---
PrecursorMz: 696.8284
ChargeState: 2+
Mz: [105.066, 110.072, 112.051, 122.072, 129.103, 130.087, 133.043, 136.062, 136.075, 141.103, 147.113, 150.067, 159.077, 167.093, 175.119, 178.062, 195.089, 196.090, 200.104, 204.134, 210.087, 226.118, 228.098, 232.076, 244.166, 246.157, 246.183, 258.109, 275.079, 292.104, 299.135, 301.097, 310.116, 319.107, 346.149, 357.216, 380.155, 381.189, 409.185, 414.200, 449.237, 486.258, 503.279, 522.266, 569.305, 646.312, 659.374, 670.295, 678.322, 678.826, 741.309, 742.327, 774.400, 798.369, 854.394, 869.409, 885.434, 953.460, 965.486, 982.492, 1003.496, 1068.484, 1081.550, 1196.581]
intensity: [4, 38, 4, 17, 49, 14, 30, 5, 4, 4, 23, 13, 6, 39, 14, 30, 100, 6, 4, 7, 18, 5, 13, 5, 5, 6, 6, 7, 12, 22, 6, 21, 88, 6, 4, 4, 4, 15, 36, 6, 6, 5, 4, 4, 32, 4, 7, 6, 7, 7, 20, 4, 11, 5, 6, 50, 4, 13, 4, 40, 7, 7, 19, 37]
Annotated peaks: 147.11 y1; 246.18 y2; 503.28 y4; 659.37 y6; 774.40 y7; 1003.50 y9; 159.08 b2; 319.11 b3; 129.10 y1-18; 130.09 y1-17; 357.22 y3-18; 486.26 y4-17; 885.43 y8-17; 301.10 b3-18; 133.04 imm(C(cam))
Proposed sequence: ASC[Carbamidomethyl]ATQDGVQEVK
Estimated confidence: fairly high
Lower-ranked matches: none
Monoisotopic mass: 1391.6351 Da
Precursor mass error: +5.1 ppm
Bond coverage: 8 of 12
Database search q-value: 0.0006
Protein match: Nucleolar GTP-binding protein 1 (NCU05289, Q7S908)
Observed mass: 1391.642 Da

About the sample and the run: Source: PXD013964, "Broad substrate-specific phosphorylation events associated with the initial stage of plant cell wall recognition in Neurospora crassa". Species: Neurospora crassa. Mycelia lysed, reduced, alkylated, trypsin digested, C18 desalted; 200 µg peptides enriched for phosphopeptides by Fe3+-NTA IMAC; label-free LC-MS/MS on Q Exactive (HF) for global and phospho-proteome. Conditions of this sample: strain: FGSC 2489; genotype: wild type; medium: Vogel's salts, pre-grown on 2% sucrose; treatment: D-xylose; dose: 2 mM; time: 2 minute. Cleavage enzyme: trypsin.